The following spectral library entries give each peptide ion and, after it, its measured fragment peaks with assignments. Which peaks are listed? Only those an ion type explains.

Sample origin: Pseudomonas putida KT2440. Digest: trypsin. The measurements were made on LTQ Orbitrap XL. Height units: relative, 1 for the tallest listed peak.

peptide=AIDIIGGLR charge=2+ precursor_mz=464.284
86.097(1.000)[Imm-L/I] 157.133(0.936)[a2]
175.118(0.103)[y1] 185.128(0.280)[b2]
201.123(0.084)[int ID-28] 229.117(0.064)[int ID]
300.154(0.395)[b3] 402.245(0.313)[y4]
413.239(0.018)[b4] 515.328(0.354)[y5]
628.412(0.133)[y6] 743.438(0.620)[y7]
Est. probability: 0.99